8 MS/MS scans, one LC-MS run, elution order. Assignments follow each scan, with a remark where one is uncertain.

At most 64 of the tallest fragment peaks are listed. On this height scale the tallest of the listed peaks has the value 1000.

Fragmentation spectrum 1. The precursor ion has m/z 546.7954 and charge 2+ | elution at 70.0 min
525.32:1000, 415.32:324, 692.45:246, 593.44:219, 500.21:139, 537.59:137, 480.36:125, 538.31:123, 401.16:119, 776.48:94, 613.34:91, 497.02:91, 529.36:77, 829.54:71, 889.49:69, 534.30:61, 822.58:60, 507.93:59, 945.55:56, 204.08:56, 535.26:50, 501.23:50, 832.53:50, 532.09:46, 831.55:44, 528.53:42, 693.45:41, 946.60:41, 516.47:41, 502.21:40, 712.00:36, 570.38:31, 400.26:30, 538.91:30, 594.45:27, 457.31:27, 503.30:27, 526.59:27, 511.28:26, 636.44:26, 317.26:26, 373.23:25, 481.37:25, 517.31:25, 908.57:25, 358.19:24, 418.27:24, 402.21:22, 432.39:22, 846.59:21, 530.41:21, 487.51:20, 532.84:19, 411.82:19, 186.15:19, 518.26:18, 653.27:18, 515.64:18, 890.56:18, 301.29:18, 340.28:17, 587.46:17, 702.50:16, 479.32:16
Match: [Carbamyl]-GYHVIYIGK (85%)
Error: -0.1 ppm | Cleavages seen: 7 of 8 | Source protein: 4-hydroxy-3-methylbut-2-enyl diphosphate reductase (ispH, P54473)
Annotation:
186.15,y(2)-H2O
204.08,y(2)
317.26,y(3)
373.23,a(3)
401.16,b(3)
402.21,b(3) M+1
415.32,y(7)^2
480.36,y(4)
481.37,y(4) M+1
497.02,y(8)^2
500.21,b(4)
501.23,b(4) M+1
537.59,prec-H2O^2
593.44,y(5)
594.45,y(5) M+1
613.34,b(5)
692.45,y(6)
693.45,y(6) M+1
776.48,b(6)
829.54,y(7)
889.49,b(7)
890.56,b(7) M+1

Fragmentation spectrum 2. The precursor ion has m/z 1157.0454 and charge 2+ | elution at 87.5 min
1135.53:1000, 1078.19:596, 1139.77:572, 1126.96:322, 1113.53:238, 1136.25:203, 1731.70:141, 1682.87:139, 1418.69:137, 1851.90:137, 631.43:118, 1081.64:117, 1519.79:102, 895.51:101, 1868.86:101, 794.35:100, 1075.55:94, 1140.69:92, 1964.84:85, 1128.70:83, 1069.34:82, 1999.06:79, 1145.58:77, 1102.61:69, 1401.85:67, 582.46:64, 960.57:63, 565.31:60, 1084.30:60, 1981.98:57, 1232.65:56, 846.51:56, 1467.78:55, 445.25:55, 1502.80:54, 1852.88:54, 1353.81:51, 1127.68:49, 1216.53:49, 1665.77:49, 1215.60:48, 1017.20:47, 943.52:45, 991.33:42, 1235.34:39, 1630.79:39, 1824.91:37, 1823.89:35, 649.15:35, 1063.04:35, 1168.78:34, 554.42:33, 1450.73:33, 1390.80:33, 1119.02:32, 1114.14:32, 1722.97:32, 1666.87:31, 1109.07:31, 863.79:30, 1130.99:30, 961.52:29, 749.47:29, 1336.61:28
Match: [Carbamyl]-DRPAVTYNGQSWTYGELNAK (85%)
Error: -2.6 ppm | Cleavages seen: 12 of 19
Annotation:
445.25,y(4)
554.42,a(5)
565.31,b(5)-NH3
582.46,b(5)
631.43,y(6)
794.35,y(7)
846.51,b(7)
895.51,y(8)
943.52,b(8)-NH3
960.57,b(8)
961.52,b(8) M+1
1069.34,y(19)-H2O^2
1078.19,y(19)^2
1081.64,y(9)
1127.68,b(10)-H2O
1128.70,b(10)-NH3
1145.58,b(10)
1215.60,b(11)-NH3
1232.65,b(11)
1336.61,y(12)-NH3
1353.81,y(12)
1418.69,b(12)
1450.73,y(13)-NH3
1467.78,y(13)
1502.80,b(13)-NH3
1519.79,b(13)
1630.79,y(14)
1665.77,b(14)-NH3
1666.87,b(14)-NH3 M+1
1682.87,b(14)
1731.70,y(15)
1851.90,b(16)-NH3
1852.88,b(16)-NH3 M+1
1868.86,b(16)
1964.84,b(17)-NH3
1999.06,y(18)

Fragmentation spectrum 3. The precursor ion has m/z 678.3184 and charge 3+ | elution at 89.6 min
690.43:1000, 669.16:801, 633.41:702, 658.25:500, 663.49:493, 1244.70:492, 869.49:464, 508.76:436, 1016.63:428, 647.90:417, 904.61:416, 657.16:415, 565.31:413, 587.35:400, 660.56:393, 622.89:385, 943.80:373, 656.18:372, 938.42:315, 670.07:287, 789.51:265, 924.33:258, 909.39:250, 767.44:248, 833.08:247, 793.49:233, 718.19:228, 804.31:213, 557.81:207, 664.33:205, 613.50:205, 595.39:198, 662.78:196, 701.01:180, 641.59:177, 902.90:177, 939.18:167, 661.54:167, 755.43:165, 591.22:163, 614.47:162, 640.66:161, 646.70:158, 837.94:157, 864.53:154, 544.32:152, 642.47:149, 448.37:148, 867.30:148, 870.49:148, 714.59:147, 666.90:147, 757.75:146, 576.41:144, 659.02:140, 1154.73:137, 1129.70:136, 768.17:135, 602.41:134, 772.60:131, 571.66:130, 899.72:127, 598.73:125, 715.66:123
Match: no peptide assigned

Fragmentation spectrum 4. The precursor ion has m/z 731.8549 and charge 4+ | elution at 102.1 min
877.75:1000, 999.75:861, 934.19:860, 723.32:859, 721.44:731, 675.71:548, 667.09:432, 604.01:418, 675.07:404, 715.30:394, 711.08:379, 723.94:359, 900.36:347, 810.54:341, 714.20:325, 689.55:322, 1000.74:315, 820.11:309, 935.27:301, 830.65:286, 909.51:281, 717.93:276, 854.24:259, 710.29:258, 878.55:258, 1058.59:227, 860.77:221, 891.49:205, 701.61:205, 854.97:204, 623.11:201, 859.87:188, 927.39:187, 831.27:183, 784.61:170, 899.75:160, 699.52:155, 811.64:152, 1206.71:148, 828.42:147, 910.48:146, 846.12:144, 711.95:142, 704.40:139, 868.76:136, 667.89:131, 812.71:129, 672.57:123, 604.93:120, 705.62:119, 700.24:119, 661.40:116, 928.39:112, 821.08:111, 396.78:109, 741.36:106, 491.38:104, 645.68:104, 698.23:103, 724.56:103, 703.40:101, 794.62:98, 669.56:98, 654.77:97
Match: [Carbamyl]-AIHAGFTSVMIDASHHPFEENVATTAK (60%)
Annotation:
491.38,y(5)
604.01,y(11)^2
667.09,y(18)^3
672.57,y(12)^2
698.23,b(19)^3
704.40,y(7)
723.32,b(14)^2 or b(7)-H2O
784.61,y(14)^2
820.11,y(15)^2
828.42,b(8)
830.65,y(23)^3
854.24,y(24)^3
859.87,b(16)^2
877.75,y(16)^2
909.51,b(9)-H2O
910.48,b(9)-H2O M+1
927.39,b(9)
928.39,b(9) M+1
934.19,y(17)^2
999.75,y(18)^2
1058.59,b(10)
1206.71,y(11)

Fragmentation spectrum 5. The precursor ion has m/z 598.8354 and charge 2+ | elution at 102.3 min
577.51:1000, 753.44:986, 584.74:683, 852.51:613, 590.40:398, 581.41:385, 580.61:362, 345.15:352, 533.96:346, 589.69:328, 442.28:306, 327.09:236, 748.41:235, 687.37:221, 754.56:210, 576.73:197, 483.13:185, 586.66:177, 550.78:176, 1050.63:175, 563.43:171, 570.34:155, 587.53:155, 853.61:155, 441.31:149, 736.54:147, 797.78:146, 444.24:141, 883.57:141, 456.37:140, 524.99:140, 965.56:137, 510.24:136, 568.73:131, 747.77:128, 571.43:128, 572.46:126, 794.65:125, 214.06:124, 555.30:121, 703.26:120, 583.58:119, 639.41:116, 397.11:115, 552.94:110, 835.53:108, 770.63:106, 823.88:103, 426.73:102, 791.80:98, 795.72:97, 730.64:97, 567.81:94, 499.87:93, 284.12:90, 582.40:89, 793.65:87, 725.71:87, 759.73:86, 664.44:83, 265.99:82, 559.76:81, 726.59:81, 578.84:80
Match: [Carbamyl]-STLVNEILHK (80%)
Annotation:
214.06,b(2)-H2O
284.12,y(2)
327.09,b(3)-H2O
345.15,b(3)
426.73,y(7)^2
444.24,b(4)
510.24,y(4)
533.96,y(9)^2
589.69,prec-H2O^2
639.41,y(5)
687.37,b(6)
753.44,y(6)
754.56,y(6) M+1
835.53,y(7)-NH3
852.51,y(7)
853.61,y(7) M+1
965.56,y(8)
1050.63,b(9)

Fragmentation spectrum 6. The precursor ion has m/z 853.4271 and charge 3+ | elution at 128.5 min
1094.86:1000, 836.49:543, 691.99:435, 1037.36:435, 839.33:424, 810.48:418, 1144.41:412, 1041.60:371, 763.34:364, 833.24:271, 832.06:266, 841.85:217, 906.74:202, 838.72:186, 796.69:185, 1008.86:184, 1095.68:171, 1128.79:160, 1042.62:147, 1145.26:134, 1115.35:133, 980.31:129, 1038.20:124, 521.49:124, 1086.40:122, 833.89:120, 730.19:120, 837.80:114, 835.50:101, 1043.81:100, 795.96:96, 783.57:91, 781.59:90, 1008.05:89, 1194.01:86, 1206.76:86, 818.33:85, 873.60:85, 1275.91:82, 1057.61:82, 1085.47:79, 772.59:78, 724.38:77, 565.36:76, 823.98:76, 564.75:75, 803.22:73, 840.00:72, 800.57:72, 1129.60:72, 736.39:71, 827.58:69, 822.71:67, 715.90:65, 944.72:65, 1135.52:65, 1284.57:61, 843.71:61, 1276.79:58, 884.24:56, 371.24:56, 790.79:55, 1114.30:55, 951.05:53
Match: [Carbamyl]-EVVDGGFHINTAFSPAHLYELAK (80%)
Annotation:
371.24,b(3)
521.49,y(9)^2 or y(14)^3
564.75,y(10)^2
691.99,y(19)^3
730.19,y(20)^3
736.39,y(6)
763.34,y(21)^3
772.59,y(14)-H2O^2
781.59,y(14)^2
837.80,y(15)^2
843.71,b(16)^2
873.60,y(7)
884.24,b(8)
906.74,y(16)^2
980.31,y(17)^2
1008.86,y(18)^2
1037.36,y(19)^2
1041.60,y(9)
1042.62,y(9) M+1
1094.86,y(20)^2
1128.79,y(10)
1129.60,y(10) M+1
1144.41,y(21)^2
1194.01,y(22)^2
1206.76,b(22)^2
1275.91,y(11)
1276.79,y(11) M+1

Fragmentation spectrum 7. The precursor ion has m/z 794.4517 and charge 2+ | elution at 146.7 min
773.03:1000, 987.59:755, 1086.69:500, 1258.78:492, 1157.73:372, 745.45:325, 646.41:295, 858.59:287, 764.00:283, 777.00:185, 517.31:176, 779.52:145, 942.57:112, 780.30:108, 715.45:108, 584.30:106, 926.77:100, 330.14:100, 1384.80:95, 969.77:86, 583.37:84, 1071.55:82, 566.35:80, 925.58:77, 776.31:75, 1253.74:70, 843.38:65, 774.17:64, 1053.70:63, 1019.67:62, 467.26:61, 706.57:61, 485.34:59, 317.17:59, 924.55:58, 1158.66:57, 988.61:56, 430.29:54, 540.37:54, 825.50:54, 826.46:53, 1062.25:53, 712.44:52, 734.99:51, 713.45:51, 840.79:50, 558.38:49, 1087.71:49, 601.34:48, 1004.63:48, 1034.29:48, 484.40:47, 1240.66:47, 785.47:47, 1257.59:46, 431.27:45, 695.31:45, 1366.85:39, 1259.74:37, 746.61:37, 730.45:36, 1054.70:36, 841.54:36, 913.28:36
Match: TGK[Carbamyl]TAVELVESLLGK (90%)
Error: +0.6 ppm | Cleavages seen: 12 of 14 | Source protein: Arginase (rocF, P39138)
Annotation:
317.17,y(3)
330.14,b(3)
430.29,y(4)
431.27,b(4)
484.40,b(5)-H2O
517.31,y(5)
583.37,b(6)-H2O
584.30,b(6)-NH3
601.34,b(6)
646.41,y(6)
712.44,b(7)-H2O
715.45,y(13)^2
730.45,b(7)
745.45,y(7)
746.61,y(7) M+1
785.47,prec-H2O^2
825.50,b(8)-H2O
843.38,b(8)
858.59,y(8)
924.55,b(9)-H2O
925.58,b(9)-NH3
942.57,b(9)
987.59,y(9)
988.61,y(9) M+1
1053.70,b(10)-H2O
1071.55,b(10)
1086.69,y(10)
1087.71,y(10) M+1
1157.73,y(11)
1158.66,b(11)
1240.66,y(12)-H2O
1253.74,b(12)-H2O
1258.78,y(12)
1259.74,y(12) M+1
1366.85,b(13)-H2O
1384.80,b(13)

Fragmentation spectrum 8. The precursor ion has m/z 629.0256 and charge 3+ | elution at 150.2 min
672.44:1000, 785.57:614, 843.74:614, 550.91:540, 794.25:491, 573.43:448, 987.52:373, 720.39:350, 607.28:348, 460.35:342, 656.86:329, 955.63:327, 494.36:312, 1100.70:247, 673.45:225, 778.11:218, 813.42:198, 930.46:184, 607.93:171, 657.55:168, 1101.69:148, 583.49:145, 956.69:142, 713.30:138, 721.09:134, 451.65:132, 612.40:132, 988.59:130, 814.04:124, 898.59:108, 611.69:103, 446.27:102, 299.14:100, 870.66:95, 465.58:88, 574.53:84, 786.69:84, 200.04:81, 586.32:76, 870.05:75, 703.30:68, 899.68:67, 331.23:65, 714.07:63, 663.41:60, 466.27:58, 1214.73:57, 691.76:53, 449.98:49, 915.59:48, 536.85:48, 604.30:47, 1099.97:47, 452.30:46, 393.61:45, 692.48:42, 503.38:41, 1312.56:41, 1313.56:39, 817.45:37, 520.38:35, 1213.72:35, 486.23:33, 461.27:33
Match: [Carbamidomethyl]-AAVFGC[Carbamidomethyl]GPIGLLVIEALK (65%)
Annotation:
200.04,b(2)
299.14,b(3)
331.23,y(3)
446.27,b(4)
449.98,y(8)^2
460.35,y(4)
461.27,y(4) M+1
494.36,b(10)^2
503.38,b(5)
550.91,b(11)^2
573.43,y(5)
574.53,y(5) M+1
583.49,y(11)^2
607.28,b(12)^2
656.86,b(13)^2
663.41,b(6)
672.44,y(6)
673.45,y(6) M+1
713.30,b(14)^2
720.39,b(7)
778.11,b(15)^2
785.57,y(7)
786.69,y(7) M+1
794.25,y(15)^2
813.42,b(16)^2
817.45,b(8)
843.74,y(16)^2
898.59,y(8)
899.68,y(8) M+1
930.46,b(9)
955.63,y(9)
956.69,y(9) M+1
987.52,b(10)
988.59,b(10) M+1
1100.70,b(11)
1101.69,b(11) M+1
1213.72,b(12)

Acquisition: Derived from Bacillus subtilis subsp. subtilis str. 168. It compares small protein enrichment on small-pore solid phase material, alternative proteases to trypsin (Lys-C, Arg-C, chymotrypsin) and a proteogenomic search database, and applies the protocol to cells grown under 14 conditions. Conditions of this sample: strain: 168 trp+; material: cells; extract: Lys-C digest; method: LTQ Orbitrap Elite, CID. Protein cleavage by trypsin. Fragmentation by CID. Low-resolution MS/MS; allow 0.5 m/z on fragment masses.